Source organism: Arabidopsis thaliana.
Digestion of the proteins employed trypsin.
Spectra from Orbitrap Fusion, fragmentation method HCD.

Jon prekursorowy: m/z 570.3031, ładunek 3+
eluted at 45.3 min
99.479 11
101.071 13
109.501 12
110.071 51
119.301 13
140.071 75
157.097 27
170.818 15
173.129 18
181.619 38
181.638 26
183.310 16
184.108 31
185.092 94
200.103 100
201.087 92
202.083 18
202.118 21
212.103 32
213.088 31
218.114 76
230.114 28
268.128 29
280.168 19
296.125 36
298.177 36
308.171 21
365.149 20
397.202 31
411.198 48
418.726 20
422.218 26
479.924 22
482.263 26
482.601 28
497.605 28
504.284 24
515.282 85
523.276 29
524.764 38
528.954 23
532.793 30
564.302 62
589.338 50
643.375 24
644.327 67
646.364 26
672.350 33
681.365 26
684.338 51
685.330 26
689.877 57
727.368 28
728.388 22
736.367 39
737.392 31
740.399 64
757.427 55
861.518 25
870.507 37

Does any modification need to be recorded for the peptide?
The answer is no.

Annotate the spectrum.
* 101.07 = a1
* 110.07 = imm. H
* 157.10 = internal-PS-28
* 185.09 = internal-PS
* 200.10 = y2-18
* 201.09 = y2-17
* 202.08 = internal-SN
* 202.12 = a2
* 212.10 = b2-18
* 213.09 = b2-17
* 218.11 = y2
* 230.11 = b2
* 280.17 = internal-PSI-18
* 298.18 = internal-PSI
* 308.17 = internal-LGH
* 411.20 = b8-18^2
* 422.22 = internal-NLGH
* 504.28 = y9^2
* 515.28 = y5
* 524.76 = b10-18^2
* 532.79 = y10^2
* 564.30 = prec-18^3
* 589.34 = y11^2
* 643.38 = y6
* 646.36 = y12^2
* 681.37 = y13-17^2
* 684.34 = b7-18
* 689.88 = y13^2
* 737.39 = b14-18^2
* 740.40 = y14^2
* 757.43 = y7
* 870.51 = y8

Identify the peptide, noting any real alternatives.
QTTSNLGHLNKPSIQA
Confidence: secure

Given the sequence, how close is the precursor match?
Theoretical m/z = 570.3041, thus error = -1.7 ppm.

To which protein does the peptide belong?
26S proteasome non-ATPase regulatory subunit 14 homolog (RPN11, Q9LT08), residues 175 to 190 (shared; other genes: 1).

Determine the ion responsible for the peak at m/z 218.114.
Peak m/z 218.114 -> y2: the last 2 residues (QA), charge 1+.

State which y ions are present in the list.
y2, y5, y6, y7, y8, y9, y10, y11, y12, y13 and y14.